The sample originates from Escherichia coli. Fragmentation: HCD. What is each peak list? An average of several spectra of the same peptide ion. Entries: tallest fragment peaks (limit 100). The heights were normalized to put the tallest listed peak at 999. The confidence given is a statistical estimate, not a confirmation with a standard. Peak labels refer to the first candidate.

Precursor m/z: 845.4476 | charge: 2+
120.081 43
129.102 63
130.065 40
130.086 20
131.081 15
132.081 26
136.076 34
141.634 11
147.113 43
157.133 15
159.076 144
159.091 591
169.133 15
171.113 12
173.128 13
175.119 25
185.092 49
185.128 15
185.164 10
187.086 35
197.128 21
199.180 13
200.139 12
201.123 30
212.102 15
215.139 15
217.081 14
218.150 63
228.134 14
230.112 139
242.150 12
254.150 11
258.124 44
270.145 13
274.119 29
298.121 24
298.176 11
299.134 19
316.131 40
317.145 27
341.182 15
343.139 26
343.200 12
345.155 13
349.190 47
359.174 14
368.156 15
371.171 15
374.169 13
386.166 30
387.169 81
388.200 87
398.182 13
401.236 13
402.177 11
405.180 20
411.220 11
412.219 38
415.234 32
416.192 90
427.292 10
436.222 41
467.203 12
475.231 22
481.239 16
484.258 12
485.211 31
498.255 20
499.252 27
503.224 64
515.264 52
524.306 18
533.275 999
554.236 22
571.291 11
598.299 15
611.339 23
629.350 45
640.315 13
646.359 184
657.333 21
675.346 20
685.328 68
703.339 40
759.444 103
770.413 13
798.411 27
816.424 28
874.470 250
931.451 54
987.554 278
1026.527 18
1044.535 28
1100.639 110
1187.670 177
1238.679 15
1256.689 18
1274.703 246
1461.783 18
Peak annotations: [(129.102, "y1-18"), (130.086, "y1-17"), (131.081, "a2"), (147.113, "y1"), (159.076, "b2"), (159.091, "imm(W)"), (185.092, "internal PS"), (200.139, "y2-18"), (201.123, "y2-17"), (212.102, "b3-18"), (218.150, "y2"), (230.112, "b3"), (258.124, "internal AW"), (274.119, "internal WS"), (298.121, "internal PSM-18"), (298.176, "internal IPS"), (316.131, "internal PSM"), (345.155, "internal AWS"), (349.190, "y3"), (387.169, "internal PSMA"), (388.200, "a4"), (398.182, "b4-18"), (401.236, "internal SSLL"), (402.177, "internal GAWS"), (416.192, "b4"), (436.222, "y4"), (475.231, "a5"), (485.211, "b5-18"), (503.224, "b5"), (515.264, "y5-18"), (533.275, "y5"), (646.359, "y6"), (675.346, "a7"), (685.328, "b7-18"), (703.339, "b7"), (759.444, "y7"), (798.411, "b8-18"), (816.424, "b8"), (874.470, "y8"), (931.451, "b9"), (987.554, "y9"), (1026.527, "b10-18"), (1044.535, "b10"), (1100.639, "y10"), (1187.670, "y11"), (1256.689, "y12-18"), (1274.703, "y12")]
Candidate: TGAWSSLLDIIPSMAK
Confidence in the match: secure, 99%
Alternative assignments: none in contention
Intensity explained: 82%
Source protein: Protein HemY (hemY, P0ACB7)
Species: Escherichia coli
Residues whose order the peaks leave open: T1-G2